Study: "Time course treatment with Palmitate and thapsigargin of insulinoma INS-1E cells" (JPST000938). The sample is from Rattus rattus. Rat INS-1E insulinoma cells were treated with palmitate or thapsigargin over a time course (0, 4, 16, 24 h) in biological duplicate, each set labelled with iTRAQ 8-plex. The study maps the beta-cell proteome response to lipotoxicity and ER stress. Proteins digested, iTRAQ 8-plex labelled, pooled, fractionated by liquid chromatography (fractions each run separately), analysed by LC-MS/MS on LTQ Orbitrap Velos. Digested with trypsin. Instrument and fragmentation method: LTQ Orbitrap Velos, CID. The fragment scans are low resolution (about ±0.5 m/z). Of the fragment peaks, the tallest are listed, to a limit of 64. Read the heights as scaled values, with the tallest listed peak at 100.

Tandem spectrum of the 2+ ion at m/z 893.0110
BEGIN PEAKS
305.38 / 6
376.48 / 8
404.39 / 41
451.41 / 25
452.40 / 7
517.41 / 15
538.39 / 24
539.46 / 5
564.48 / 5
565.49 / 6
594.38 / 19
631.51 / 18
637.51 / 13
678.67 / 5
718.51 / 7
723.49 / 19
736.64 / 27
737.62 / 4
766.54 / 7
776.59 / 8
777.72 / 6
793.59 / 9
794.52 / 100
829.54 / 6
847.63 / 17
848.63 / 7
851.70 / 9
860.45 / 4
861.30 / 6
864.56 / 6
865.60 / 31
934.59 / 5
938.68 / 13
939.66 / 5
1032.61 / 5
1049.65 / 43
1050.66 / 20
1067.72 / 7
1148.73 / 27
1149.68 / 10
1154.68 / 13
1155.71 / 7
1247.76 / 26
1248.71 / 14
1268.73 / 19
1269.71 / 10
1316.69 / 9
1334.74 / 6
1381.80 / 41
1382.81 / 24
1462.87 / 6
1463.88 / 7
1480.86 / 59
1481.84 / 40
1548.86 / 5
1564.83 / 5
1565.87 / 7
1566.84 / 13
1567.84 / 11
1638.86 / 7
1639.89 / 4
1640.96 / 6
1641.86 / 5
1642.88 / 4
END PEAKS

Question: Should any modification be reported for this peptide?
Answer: Yes. Modification list: an iTRAQ 8-plex tag on the N-terminus and an iTRAQ 8-plex tag on K11.

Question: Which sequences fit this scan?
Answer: [iTRAQ8plex]-VLNSESDVVSK[iTRAQ8plex]
Assignment confidence: 0.99
Could also be: none close

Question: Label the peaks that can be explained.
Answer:
- 376.48: a1
- 404.39: b1
- 451.41: y1
- 452.40: y1 13C
- 517.41: b2
- 538.39: y2
- 539.46: y2 13C
- 631.51: b3
- 637.51: y3
- 718.51: b4
- 736.64: y4
- 737.62: y4 13C
- 829.54: b5-H2O
- 847.63: b5
- 848.63: b5 13C
- 851.70: y5
- 934.59: b6
- 938.68: y6
- 939.66: y6 13C
- 1032.61: b7-NH3
- 1049.65: b7
- 1067.72: y7
- 1148.73: b8
- 1149.68: b8 13C
- 1154.68: y8
- 1155.71: y8 13C
- 1247.76: b9
- 1248.71: b9 13C
- 1268.73: y9
- 1269.71: y9 13C
- 1316.69: b10-H2O
- 1334.74: b10
- 1381.80: y10
- 1382.81: y10 13C

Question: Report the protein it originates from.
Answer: Sulfhydryl oxidase 1 (Qsox1, Q6IUU3, Rattus norvegicus), residues 221 to 231.